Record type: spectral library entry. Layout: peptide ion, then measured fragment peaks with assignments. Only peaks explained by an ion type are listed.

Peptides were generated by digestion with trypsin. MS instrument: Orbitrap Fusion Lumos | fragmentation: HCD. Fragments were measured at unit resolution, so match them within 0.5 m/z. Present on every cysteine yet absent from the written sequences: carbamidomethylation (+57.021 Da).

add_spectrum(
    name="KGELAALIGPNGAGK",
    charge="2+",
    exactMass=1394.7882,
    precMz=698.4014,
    mass=np.array([169.1, 204.1, 315.2, 332.3, 400.3, 428.2, 471.3, 499.4, 542.3, 543.4, 552.3, 570.4, 583.3, 600.3, 601.3, 683.4, 689.7, 713.5, 714.5, 796.5, 797.5, 826.5, 853.4, 897.6, 898.6, 932.5, 968.7, 969.5, 1081.7, 1210.7, 1267.7, 1268.7]),
    rel_int=np.array([226, 137, 196, 198, 164, 190, 163, 164, 148, 265, 209, 198, 185, 999, 194, 266, 326, 474, 196, 338, 187, 321, 147, 318, 180, 135, 342, 149, 157, 136, 253, 224]),
    assignment=["b2-NH3", "y2", "b3", "y4", "a4", "b4", "a5", "b5", "a6", "y6", "b6-H2O", "b6", "y7-NH3", "y7", "y7 13C", "b7", "precursor-H2O^2", "y8", "y8 13C", "b8", "b8 13C", "y9", "b9", "y10", "y10 13C", "b10-H2O", "y11", "y11 13C", "y12", "y13", "y14", "y14 13C"]
)
Est. probability: 0.99

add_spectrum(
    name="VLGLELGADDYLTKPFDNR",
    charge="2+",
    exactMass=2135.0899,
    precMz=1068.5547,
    mass=np.array([270.2, 289.2, 648.4, 649.4, 776.5, 813.2, 877.5, 878.4, 962.7, 990.5, 1153.6, 1268.8, 1383.6, 1454.7, 1511.8, 1512.8, 1624.9, 1625.9, 1753.9]),
    rel_int=np.array([242, 314, 999, 278, 285, 313, 447, 192, 218, 244, 409, 160, 174, 171, 794, 396, 405, 213, 184]),
    assignment=["b3", "y2", "y5", "y5 13C", "y6", "y14^2", "y7", "y7 13C", "y17^2", "y8", "y9", "y10", "y11", "y12", "y13", "y13 13C", "y14", "y14 13C", "y15"]
)
Est. probability: 0.99

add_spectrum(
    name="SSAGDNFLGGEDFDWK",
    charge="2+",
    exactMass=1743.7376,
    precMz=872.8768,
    mass=np.array([157.0, 159.1, 228.1, 333.2, 400.2, 418.2, 448.3, 514.3, 515.2, 595.3, 661.3, 679.4, 710.4, 896.4, 897.4, 953.5, 954.4, 1066.5, 1067.5, 1213.6, 1214.6, 1327.7, 1328.6, 1499.7, 1500.7]),
    rel_int=np.array([84, 66, 77, 391, 95, 99, 147, 77, 165, 132, 143, 137, 142, 248, 107, 999, 404, 639, 290, 153, 132, 122, 66, 110, 62]),
    assignment=["b2-H2O", "immonium W", "b3-H2O", "y2", "b5-H2O", "b5", "y3", "b6-H2O", "b6-NH3", "y4", "b7-H2O", "b7", "y5", "y7", "y7 13C", "y8", "y8 13C", "y9", "y9 13C", "y10", "y10 13C", "y11", "y11 13C", "y13", "y13 13C"]
)
Est. probability: 0.99

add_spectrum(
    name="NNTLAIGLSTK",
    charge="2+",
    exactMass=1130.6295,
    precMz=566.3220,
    mass=np.array([201.1, 212.1, 229.1, 312.2, 330.2, 335.1, 425.3, 430.3, 443.4, 448.4, 488.3, 505.4, 506.3, 514.4, 557.6, 618.4, 689.5, 690.4, 802.6, 803.6, 903.6, 904.5]),
    rel_int=np.array([236, 216, 431, 272, 171, 223, 132, 146, 196, 150, 124, 528, 187, 196, 505, 386, 999, 309, 579, 314, 515, 222]),
    assignment=["a2", "b2-NH3", "b2", "b3-H2O", "b3", "y3", "b4-H2O", "y4-H2O", "b4 or y9-H2O^2", "y4", "y5-NH3", "y5", "y5 13C", "b5", "precursor-H2O^2", "y6", "y7", "y7 13C", "y8", "y8 13C", "y9", "y9 13C"]
)
Est. probability: 0.99